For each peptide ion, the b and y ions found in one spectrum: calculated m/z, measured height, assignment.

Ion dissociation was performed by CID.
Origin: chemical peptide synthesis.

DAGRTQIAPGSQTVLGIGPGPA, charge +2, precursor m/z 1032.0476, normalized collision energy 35
341.182 8 y4
398.203 24 y5
400.194 1 b4
501.242 1 b5
511.287 3 y6
527.767 1 b11^2
568.309 11 y7
629.300 5 b6
642.321 1 b13^2
681.393 13 y8
691.855 1 b14^2
742.384 37 b7
748.397 1 b15^2
776.908 1 b16^2
780.461 3 y9
813.421 100 b8
833.450 3 b17^2
861.960 3 b18^2
881.509 5 y10
910.474 5 b9
910.487 5 b19^2
910.505 5 y19^2
938.997 16 b20^2
939.016 16 y20^2
967.496 3 b10
974.534 5 y21^2
987.524 7 b21^2
1009.568 3 y11
1054.528 3 b11
1096.600 2 y12
1153.621 2 y13
1182.586 7 b12
1250.674 89 y14
1283.634 4 b13
1321.711 35 y15
1382.702 19 b14
1434.795 3 y16
1495.786 24 b15
1552.808 5 b16
1562.854 1 y17
1663.901 1 y18
1665.892 52 b17
1722.913 18 b18
1876.988 1 b20
1877.024 1 y20

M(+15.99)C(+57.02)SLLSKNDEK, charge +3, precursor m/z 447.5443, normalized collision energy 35
147.113 2 y1
196.095 1 y3^2
253.116 1 y4^2
276.155 33 y2
308.073 5 b2
317.164 2 y5^2
360.680 15 y6^2
391.182 4 y3
395.105 1 b3
417.222 9 y7^2
473.764 4 y8^2
475.725 2 b8^2
505.225 5 y4
508.189 5 b4
517.280 26 y9^2
533.239 100 b9^2
597.295 14 y10^2
597.760 14 b10^2
621.273 4 b5
633.320 2 y5
708.305 2 b6
720.352 3 y6
833.436 1 y7
836.400 1 b7
950.443 1 b8
1033.552 1 y9
1065.470 1 b9

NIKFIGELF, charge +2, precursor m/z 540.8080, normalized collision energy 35
166.086 24 y1
228.134 27 b2
252.152 1 b4^2
279.170 57 y2
337.205 1 b6^2
356.229 4 b3
401.727 8 b7^2
408.213 3 y3
427.245 3 y7^2
458.269 78 b8^2
465.234 28 y4
483.787 5 y8^2
503.298 8 b4
578.318 4 y5
616.382 49 b5
673.403 5 b6
725.387 10 y6
802.446 87 b7
853.482 100 y7
915.530 74 b8
966.566 1 y8

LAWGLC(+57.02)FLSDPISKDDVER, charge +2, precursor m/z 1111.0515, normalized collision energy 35
371.208 1 b3
403.230 6 y3
428.229 2 b4
518.257 8 y4
529.777 1 y9^2
541.313 2 b5
587.291 1 y10^2
633.284 5 y5
687.349 1 y12^2
701.344 3 b6
760.883 1 y13^2
761.379 4 y6
840.898 6 y14^2
848.411 19 y7
848.412 19 b7
852.427 1 b15^2
897.441 4 y15^2
925.951 14 y16^2
959.474 1 b17^2
961.495 9 y8
961.496 9 b8
1018.991 28 y17^2
1048.528 3 b9
1054.510 4 y18^2
1058.548 100 y9
1163.555 13 b10
1173.575 13 y10
1260.607 25 y11
1260.608 25 b11
1373.691 15 y12
1373.692 15 b12
1460.724 1 b13
1520.759 11 y13
1588.819 1 b14
1680.790 6 y14
1703.846 4 b15
1793.874 1 y15
1818.873 4 b16
1850.895 1 y16
1917.942 1 b17